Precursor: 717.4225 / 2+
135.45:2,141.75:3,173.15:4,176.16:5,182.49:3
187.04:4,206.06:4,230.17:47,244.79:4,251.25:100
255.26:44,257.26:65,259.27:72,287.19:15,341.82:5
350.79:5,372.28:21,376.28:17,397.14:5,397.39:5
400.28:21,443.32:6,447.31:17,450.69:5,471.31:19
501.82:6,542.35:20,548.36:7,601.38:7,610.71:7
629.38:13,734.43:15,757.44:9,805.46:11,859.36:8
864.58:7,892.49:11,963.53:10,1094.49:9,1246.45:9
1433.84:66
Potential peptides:
1. [TMT6plex]-GLAASAGETAK[TMT6plex] [0.99]
Elemental formula: C56[13C]8H110N14[15N]2O20
Theoretical neutral mass: 1432.8291 Da
Neutral mass: 1432.830 Da
Residues whose order the peaks leave open: none
Ion assignments:
mz,ion
376.28,y1 +K[TMT6plex]
447.31,y2 +A
548.36,y3 +T
734.43,y5 +GE
805.46,y6 +A
892.49,y7 +S
963.53,y8 +A
287.19,b1 +[TMT6plex]-G
400.28,b2 +L
471.31,b3 +A
542.35,b4 +A
629.38,b5 +S
757.44,b7 +AG
372.28,a2
443.32,a3
1433.84,precursor
230.17,intact tag

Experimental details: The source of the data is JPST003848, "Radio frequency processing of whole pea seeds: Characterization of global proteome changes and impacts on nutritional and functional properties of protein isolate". Organism: Lathyrus oleraceus subsp. oleraceus. The sample: material: seed protein isolate. Proteolysis was carried out with trypsin. The instrument was Q Exactive.